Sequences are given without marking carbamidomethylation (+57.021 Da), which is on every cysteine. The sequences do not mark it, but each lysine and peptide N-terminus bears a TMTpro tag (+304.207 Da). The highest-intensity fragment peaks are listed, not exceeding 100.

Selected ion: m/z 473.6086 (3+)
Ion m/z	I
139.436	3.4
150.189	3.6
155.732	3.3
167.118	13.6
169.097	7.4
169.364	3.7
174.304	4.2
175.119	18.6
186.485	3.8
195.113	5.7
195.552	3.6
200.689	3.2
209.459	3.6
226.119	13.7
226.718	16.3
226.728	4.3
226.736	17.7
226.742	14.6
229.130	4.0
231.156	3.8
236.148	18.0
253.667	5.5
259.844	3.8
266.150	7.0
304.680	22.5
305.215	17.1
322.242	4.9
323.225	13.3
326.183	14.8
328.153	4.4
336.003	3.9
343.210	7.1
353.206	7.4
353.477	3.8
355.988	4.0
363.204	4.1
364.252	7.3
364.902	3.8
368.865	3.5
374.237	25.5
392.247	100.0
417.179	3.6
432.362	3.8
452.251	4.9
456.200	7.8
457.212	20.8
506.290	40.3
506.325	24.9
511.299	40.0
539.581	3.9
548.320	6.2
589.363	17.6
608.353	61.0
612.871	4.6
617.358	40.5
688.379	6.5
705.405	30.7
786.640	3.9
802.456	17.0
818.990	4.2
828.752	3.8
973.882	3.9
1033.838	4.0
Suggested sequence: SPQPPPPAPAR (99%)
Modifications: only the fixed ones
Elemental formula: C58[13C]7H104N16[15N]2O17
Calculated mass: 1417.8002 Da
Share of listed intensity explained: 59%
Backbone bonds with an ion: 7 of 10
Source protein: Neurosecretory protein VGF (Vgf, P20156)
Location: 509-519
Protein's organism: Rattus norvegicus
Order taken from the database: P2-Q3, P7-A8, P9-A10
Fragment ions: 175.119 y1 | 343.210 y3 | 511.299 y5 | 608.353 y6 | 304.680 y6^2 | 705.405 y7 | 353.206 y7^2 | 802.456 y8 | 392.247 b1 | 617.358 b3 | 229.130 y2-NH3 | 326.183 y3-NH3 | 688.379 y7-NH3 | 364.252 a1 | 589.363 a3 | 167.118 int(PP-CO) | 169.097 int(PA) | 195.113 int(PP) | 226.119 int(PQ) | 266.150 int(PPA) | 363.204 int(PPPA) | 305.215 tag ion

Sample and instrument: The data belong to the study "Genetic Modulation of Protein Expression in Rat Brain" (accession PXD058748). The sample is from Rattus norvegicus. The sample: material: whole brain. Digestion was done with trypsin. Fragmentation was carried out by HCD, with Orbitrap Fusion as the instrument.